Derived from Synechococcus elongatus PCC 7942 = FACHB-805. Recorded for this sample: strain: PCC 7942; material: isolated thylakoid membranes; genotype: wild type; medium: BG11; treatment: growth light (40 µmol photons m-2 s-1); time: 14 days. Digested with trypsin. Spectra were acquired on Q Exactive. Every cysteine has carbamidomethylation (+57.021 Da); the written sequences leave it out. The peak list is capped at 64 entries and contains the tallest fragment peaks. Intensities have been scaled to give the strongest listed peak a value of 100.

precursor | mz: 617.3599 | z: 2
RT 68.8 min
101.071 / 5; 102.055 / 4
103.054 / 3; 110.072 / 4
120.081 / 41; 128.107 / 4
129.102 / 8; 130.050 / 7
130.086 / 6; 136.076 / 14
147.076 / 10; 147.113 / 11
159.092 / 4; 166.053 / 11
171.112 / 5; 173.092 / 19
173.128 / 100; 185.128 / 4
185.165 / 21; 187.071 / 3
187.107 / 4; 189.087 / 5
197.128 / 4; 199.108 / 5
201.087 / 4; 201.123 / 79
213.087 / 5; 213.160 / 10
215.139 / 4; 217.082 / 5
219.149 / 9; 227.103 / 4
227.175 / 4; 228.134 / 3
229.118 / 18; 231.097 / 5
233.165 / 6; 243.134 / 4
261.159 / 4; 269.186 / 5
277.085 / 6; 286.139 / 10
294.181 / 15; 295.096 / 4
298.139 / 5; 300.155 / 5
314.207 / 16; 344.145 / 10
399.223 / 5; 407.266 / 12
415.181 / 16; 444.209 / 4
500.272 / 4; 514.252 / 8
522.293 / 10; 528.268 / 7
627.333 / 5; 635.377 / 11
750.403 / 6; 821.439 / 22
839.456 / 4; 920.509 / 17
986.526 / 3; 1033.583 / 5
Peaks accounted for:
147.113,y1
294.181,y2
407.266,y3
522.293,y4
635.377,y5
750.403,y6
821.439,y7
920.509,y8
1033.583,y9
201.123,b2
314.207,b3
129.102,y1-H2O
130.086,y1-NH3
173.128,a2
171.112,internal VA
185.165,internal IV-CO
187.071,internal AD
213.160,internal IV
227.175,internal LI
229.118,internal DI
233.165,internal LF-CO
261.159,internal LF
286.139,internal VAD
300.155,internal ADI
344.145,internal DID
399.223,internal IVAD
415.181,internal ADID
120.081,imm(F)
Peptide matches: {"SLIVADIDLFK": "confident, 99%"}
Mods: none
Calculated monoisotopic mass: 1232.7016 Da
Backbone bonds with an ion: 9 of 10
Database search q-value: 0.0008
Protein: Diguanylate cyclase with GAF sensor (Synpcc7942_1643, Q31MP6)
Organism: Synechococcus elongatus
Order not fixed by the main ion series: S1-L2